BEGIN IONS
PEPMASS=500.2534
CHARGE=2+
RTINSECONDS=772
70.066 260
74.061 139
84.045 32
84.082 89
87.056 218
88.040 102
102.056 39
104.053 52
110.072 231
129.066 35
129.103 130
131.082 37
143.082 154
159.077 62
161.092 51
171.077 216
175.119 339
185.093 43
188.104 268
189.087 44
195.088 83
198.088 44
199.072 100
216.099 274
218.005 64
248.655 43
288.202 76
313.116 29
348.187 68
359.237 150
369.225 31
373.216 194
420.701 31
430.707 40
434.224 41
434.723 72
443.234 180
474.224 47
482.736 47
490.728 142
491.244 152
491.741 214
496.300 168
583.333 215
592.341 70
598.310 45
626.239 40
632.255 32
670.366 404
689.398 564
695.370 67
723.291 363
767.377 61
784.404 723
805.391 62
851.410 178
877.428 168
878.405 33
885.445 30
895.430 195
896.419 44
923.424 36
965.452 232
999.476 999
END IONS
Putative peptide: NTNSSHALR, 99%
PTMs: none
Elemental formula: C39H66N16O15
Calculated mass: 998.4894 Da
Mass error: +2.9 ppm
Bond coverage: 8 of 8
From protein: Receptor tyrosine-protein kinase erbB-3 (ERBB3, P21860)
Residues: 124-132
Observed mass: 998.492 Da
Order taken from the database: none
Peak annotations: 175.119 y1+, 288.202 y2+, 359.237 y3+, 496.300 y4+, 248.655 y4++, 583.333 y5+, 670.366 y6+, 784.404 y7+, 885.445 y8+, 443.234 y8++, 216.099 b2+, 767.377 y7-NH3+, 434.224 y8-H2O++, 434.723 y8-NH3++, 198.088 b2-H2O+, 199.072 b2-NH3+, 313.116 b3-NH3+, 87.056 a1+, 188.104 a2+, 491.244 precursor-H2O++, 491.741 precursor-NH3++, 74.061 imm. T, 110.072 imm. H

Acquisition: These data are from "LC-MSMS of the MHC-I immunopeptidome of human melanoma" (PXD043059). Sample species: Homo sapiens. Sample conditions: extract: MHC class I immunoprecipitated peptides. Protease treatment was omitted before the peptides were measured. Acquisition instrument: orbitrap.